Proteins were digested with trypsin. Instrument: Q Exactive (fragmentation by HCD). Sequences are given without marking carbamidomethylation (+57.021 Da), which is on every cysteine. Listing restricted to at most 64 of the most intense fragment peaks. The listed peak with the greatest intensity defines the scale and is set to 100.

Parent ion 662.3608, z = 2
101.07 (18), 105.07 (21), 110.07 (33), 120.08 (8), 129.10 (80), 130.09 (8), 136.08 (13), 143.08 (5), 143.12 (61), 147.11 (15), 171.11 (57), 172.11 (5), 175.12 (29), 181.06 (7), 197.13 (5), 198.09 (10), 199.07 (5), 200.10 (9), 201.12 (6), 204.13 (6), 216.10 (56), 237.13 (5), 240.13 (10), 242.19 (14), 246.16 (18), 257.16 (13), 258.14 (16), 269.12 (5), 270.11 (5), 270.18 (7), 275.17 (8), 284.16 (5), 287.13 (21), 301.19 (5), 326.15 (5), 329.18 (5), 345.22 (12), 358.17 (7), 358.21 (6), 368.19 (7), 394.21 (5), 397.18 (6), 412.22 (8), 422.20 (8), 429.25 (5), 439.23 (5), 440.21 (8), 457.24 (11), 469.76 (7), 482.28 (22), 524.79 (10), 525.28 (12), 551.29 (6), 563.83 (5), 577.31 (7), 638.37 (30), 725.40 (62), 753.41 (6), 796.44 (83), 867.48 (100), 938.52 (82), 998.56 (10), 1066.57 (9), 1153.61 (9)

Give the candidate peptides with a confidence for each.
GLSQAAASGVHVAR
Estimated confidence: 99%

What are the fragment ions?
101.07 = Q immonium | 110.07 = H immonium | 143.08 = AA internal | 143.12 = a2 | 171.11 = b2 | 172.11 = QA-CO internal | 175.12 = y1 | 198.09 = SQ-H2O internal | 200.10 = QA internal | 201.12 = LS internal | 216.10 = SQ internal | 237.13 = VH internal | 240.13 = b3-H2O | 246.16 = y2 | 258.14 = b3 | 269.12 = SQA-H2O internal | 287.13 = SQA internal | 329.18 = LSQ internal | 345.22 = y3 | 358.17 = SQAA internal | 368.19 = b4-H2O | 429.25 = a5 | 439.23 = b5-H2O | 440.21 = b5-NH3 | 457.24 = b5 | 469.76 = y10^2+ | 482.28 = y4 | 524.79 = y11-H2O^2+ | 525.28 = y11-NH3^2+ | 577.31 = y12^2+ | 638.37 = y6 | 725.40 = y7 | 796.44 = y8 | 867.48 = y9 | 938.52 = y10 | 1066.57 = y11 | 1153.61 = y12

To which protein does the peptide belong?
FAD dependent pyridine nucleotide-disulfide oxidoreductase family protein (Cst_c24490, L7VRY4, Thermoclostridium stercorarium), residues 443 to 456.